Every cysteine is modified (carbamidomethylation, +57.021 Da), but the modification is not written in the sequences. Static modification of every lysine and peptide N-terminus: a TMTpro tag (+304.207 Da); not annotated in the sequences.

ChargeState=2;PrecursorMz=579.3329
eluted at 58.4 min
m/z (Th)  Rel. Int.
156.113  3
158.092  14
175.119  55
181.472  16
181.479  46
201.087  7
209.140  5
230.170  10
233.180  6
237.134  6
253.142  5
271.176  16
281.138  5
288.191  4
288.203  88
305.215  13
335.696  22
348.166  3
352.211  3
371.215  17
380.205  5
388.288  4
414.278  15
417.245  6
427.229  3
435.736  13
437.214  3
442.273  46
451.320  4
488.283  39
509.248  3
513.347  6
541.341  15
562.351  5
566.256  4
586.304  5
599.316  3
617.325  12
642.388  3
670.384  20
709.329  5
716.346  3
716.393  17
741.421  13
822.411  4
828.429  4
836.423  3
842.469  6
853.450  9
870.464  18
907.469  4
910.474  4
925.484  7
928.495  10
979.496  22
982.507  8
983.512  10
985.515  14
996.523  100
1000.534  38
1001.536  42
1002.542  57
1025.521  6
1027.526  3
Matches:
1) HVEAELR (confidence 99%)
Modified residues: only the fixed ones | Calculated mass: 1156.6525 Da | Bond coverage: 6 of 6
Ion assignments: 158.092 = y1-NH3 | 175.119 = y1 | 201.087 = internal EA | 271.176 = y2-NH3 | 288.203 = y2 | 305.215 = intact tag | 371.215 = b4^2+ | 414.278 = a1 | 417.245 = y3 | 435.736 = b5^2+ | 442.273 = b1 | 488.283 = y4 | 513.347 = a2 | 541.341 = b2 | 599.316 = y5-H2O | 617.325 = y5 | 642.388 = a3 | 670.384 = b3 | 716.393 = y6 | 741.421 = b4 | 842.469 = a5 | 870.464 = b5

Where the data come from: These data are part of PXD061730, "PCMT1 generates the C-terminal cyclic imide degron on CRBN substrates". The study's record names Homo sapiens and Mus musculus. Conditions of this sample: run type: fraction series; material: hippocampus; tmt channels: wild type and Crbn knockout mice (4 each); fraction: 10. Digestion was done with trypsin. Which instrument and fragmentation? Orbitrap Eclipse and HCD.